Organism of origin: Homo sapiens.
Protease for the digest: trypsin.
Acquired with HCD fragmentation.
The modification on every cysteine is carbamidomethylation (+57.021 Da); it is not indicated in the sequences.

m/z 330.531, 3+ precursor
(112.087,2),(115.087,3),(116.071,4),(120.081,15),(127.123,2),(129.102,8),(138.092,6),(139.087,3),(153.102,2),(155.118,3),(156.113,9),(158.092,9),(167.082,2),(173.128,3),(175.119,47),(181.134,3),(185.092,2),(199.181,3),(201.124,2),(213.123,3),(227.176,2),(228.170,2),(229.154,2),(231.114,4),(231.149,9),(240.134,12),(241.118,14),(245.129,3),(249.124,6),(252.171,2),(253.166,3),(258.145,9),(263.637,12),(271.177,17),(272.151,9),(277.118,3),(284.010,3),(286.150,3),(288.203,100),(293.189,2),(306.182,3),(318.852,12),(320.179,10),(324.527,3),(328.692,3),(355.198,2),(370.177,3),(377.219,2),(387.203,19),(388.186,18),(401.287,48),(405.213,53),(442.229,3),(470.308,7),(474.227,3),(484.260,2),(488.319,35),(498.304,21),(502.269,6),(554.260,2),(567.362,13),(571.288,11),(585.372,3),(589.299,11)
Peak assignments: 175.119: y1; 288.203: y2; 401.287: y3; 488.319: y4; 585.372: y5; 293.189: y5²⁺; 258.145: b2; 405.213: b3; 502.269: b4; 589.299: b5; 158.092: y1-NH3; 271.177: y2-NH3; 470.308: y4-H2O; 567.362: y5-H2O; 240.134: b2-H2O; 241.118: b2-NH3; 387.203: b3-H2O; 388.186: b3-NH3; 484.260: b4-H2O; 571.288: b5-H2O; 286.150: b5-H2O²⁺; 377.219: a3; 324.527: precursor-H2O³⁺; 167.082: PS-H2O internal; 173.128: SI-CO internal; 185.092: PS internal; 199.181: IL-CO internal; 201.124: SI internal; 227.176: IL internal; 245.129: FP internal; 249.124: EF-CO internal; 277.118: EF internal; 112.087: immonium R-NH3; 120.081: immonium F
Peptide matches: {"KEFPSILR": "firm"}
Modified residues: none
Elemental formula: C46H76N12O12
Calculated mass: 988.5706 Da
Share of listed intensity explained: 76%
Source protein: Myeloid differentiation primary response protein MyD88 (MYD88, Q99836)
Position in protein: 262-269
Species: Homo sapiens
Neutral mass: 988.571 Da
Stretches of unproven order: K1-E2